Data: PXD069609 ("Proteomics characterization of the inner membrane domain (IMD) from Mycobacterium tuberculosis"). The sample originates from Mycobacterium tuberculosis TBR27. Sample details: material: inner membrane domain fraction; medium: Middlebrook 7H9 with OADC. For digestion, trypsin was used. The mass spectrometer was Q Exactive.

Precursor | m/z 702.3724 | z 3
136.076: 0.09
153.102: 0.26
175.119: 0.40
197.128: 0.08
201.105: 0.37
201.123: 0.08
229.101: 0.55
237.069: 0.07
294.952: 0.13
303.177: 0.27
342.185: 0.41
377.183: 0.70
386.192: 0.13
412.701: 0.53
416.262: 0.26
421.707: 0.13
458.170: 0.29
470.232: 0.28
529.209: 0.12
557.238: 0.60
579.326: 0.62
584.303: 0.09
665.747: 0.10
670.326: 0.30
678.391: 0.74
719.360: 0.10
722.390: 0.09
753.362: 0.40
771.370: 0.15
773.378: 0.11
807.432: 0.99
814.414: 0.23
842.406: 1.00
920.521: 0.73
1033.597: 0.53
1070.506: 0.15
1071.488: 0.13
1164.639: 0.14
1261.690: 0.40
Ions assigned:
136.076 → immonium Y
175.119 → y1
201.105 → internal PM-CO
229.101 → internal PM
303.177 → y2
342.185 → internal PML
416.262 → y3
579.326 → y4
584.303 → internal PMLLE
678.391 → y5
773.378 → b8
807.432 → y6
920.521 → y7
1033.597 → y8
1164.639 → y9
1261.690 → y10
Sequence: MLADGALTAPMLLEVYLQR
Est. probability: 99%
Modifications: none
Intensity explained: 53%
Bond coverage: 11 of 18
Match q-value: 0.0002
Protein match: Putative amidase AmiB2 (amiB2, P9WQ97)
Location: 17-35
Organism: Mycobacterium tuberculosis
Order taken from the database: M1-T8